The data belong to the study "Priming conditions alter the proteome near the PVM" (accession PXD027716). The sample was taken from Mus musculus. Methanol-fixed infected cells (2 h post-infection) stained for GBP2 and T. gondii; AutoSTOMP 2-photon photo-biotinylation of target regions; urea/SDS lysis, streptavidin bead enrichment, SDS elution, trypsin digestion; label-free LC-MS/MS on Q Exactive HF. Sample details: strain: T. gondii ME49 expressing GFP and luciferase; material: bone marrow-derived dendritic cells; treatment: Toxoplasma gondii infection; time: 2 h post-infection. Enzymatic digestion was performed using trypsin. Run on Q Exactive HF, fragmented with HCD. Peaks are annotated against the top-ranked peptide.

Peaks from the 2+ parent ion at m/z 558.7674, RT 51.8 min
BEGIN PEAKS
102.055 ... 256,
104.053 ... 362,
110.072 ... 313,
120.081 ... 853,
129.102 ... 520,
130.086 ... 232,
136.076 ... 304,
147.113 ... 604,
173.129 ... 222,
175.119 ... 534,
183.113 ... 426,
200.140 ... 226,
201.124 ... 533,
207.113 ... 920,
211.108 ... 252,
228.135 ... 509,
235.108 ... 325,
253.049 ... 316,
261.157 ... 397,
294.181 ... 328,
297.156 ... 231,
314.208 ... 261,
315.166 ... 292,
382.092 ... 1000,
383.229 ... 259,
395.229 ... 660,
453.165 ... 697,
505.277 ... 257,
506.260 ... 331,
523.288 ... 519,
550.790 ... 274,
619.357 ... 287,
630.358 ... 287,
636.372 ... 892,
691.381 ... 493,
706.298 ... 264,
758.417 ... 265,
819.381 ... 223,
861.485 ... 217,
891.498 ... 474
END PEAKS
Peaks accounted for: y1+ +K 147.113, y2+ +F 294.181, y3+ +T 395.229, y4+ +Q 523.288, y5+ +L 636.372, b2+ +TC[+47.9847] 253.049, b3+ +E 382.092, y1-H2O+ 129.102, y1-NH3+ 130.086, y4-H2O+ 505.277, y4-NH3+ 506.260, immonium E 102.055, immonium F 120.081
Peptide: TC[+47.9847]EVLQTFK
Estimated probability: 0.90
Modified residues: trioxidation on C2; Elemental formula: C47H77N11O18S; Monoisotopic mass: 1115.5169 Da; Precursor mass error: +3.0 ppm; Share of listed intensity explained: 41%; Bond coverage: 7 of 8; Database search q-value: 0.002; Observed mass: 1115.520 Da; Order taken from the database: T1-C2